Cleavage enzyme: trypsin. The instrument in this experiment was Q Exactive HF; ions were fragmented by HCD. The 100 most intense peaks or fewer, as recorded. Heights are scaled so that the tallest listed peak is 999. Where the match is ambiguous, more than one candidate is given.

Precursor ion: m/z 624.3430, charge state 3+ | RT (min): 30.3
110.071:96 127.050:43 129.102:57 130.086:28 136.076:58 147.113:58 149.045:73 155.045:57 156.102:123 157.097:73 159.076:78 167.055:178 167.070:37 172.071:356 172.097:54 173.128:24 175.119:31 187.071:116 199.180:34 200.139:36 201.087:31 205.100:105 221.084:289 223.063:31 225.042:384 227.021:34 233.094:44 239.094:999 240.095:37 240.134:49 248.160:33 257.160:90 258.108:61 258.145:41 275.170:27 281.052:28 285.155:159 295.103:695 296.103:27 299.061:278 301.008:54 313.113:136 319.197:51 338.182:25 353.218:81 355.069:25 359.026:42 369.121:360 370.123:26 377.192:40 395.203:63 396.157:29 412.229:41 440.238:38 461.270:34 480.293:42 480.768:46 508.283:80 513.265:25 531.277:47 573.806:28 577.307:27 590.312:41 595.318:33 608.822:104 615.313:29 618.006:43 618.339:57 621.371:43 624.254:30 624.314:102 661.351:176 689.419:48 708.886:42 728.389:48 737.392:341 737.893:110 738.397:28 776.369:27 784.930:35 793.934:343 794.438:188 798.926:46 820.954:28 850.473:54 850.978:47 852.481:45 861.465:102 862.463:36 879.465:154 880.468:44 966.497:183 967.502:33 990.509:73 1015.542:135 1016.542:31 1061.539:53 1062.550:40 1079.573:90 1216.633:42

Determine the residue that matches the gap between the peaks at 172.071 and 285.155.
Gap: 113.084 | Match: leucine or isoleucine (L/I) | Residue mass: 113.084

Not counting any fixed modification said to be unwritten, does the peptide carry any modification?
Yes (lactylation on K6).

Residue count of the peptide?
16 residues.

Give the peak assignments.
147.11 = y1 | 275.17 = y2 | 412.23 = y3 | 879.47 = y7 | 440.24 = y7²⁺ | 966.50 = y8 | 1079.57 = y9 | 1216.63 = y10 | 608.82 = y10²⁺ | 708.89 = y11²⁺ | 737.39 = y12²⁺ | 793.93 = y13²⁺ | 850.47 = y14²⁺ | 172.07 = b2 | 285.16 = b3 | 798.93 = b14²⁺ | 129.10 = y1-H2O | 130.09 = y1-NH3 | 258.15 = y2-NH3 | 395.20 = y3-NH3 | 508.28 = y4-NH3 | 861.47 = y7-H2O | 728.39 = y12-H2O²⁺ | 784.93 = y13-H2O²⁺ | 155.05 = b2-NH3 | 257.16 = a3 | 618.34 = parent-H2O³⁺ | 338.18 = HIS internal | 110.07 = imm H | 737.89 = y12²⁺ M+1 | 738.40 = y12²⁺ M+2 | 794.44 = y13²⁺ M+1 | 850.98 = y14²⁺ M+1 | 862.46 = y7-H2O M+1 | 880.47 = y7 M+1 | 967.50 = y8 M+1

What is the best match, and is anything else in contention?
GNIIGK[+72.0211]HISPEQLHQK
Estimated probability: 90%
Alternative assignments: none found

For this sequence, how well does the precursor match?
Against the calculated m/z of 624.3426, the error is +0.6 ppm.

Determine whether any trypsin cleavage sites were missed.
No.